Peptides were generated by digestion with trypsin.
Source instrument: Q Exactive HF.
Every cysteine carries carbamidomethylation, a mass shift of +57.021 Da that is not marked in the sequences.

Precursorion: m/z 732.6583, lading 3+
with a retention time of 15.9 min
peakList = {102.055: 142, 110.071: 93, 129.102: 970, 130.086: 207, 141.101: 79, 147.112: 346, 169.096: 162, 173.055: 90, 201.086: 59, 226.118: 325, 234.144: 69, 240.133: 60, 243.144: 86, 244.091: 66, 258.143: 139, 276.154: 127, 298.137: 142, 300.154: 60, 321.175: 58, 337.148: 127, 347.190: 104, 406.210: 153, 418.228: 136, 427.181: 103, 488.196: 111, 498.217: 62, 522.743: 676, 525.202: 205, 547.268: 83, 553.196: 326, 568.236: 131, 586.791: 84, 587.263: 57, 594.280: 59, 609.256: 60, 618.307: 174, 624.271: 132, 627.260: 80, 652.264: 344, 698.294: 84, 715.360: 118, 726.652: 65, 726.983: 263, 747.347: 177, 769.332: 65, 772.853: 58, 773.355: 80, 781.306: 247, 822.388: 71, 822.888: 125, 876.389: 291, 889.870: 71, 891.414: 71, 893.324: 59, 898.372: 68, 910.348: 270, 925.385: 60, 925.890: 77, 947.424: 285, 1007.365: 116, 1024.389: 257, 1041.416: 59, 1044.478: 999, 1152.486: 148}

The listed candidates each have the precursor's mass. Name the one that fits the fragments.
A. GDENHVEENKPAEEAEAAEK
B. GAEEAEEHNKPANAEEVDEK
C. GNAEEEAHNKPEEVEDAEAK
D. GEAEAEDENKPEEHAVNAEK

A = GDENHVEENKPAEEAEAAEK. Matched b and y ions by option: 23 for A, 2 for B, 5 for C and 4 for D.

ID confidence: 0.99
Peak identities: 1044.48 is y(10); 129.10 is y(1)-H2O; 522.74 is y(10)++; 147.11 is y(1); 652.26 is b(6); 553.20 is b(5); 876.39 is y(8); 947.42 is y(9); 910.35 is b(8); 726.98 is prec-NH3+++; 1024.39 is b(9); 781.31 is b(7); 130.09 is y(1)-NH3; 525.20 is a(5); 747.35 is y(7); 618.31 is y(6); 169.10 is internal PA; 1152.49 is b(10); 102.06 is immonium E; 298.14 is internal PAE; 258.14 is y(2)-H2O; 418.23 is y(4); 624.27 is a(6); 568.24 is b(10)-NH3++; 276.15 is y(2); 822.89 is y(15)++ isotope; 1007.37 is b(9)-NH3; 347.19 is y(3); 427.18 is internal PAEE; 110.07 is immonium H; 173.06 is b(2); 243.14 is internal NK; 586.79 is y(11)++; 547.27 is y(5); 773.36 is y(14)++ isotope; 627.26 is internal PAEEAE; 141.10 is internal PA-CO; 925.89 is b(17)++ isotope; 822.39 is y(15)++; 889.87 is b(16)++; 244.09 is internal EN; 726.65 is prec-H2O+++; 498.22 is internal PAEEA; 925.39 is b(17)++; 201.09 is internal AE; 893.32 is b(8)-NH3; 772.85 is y(14)++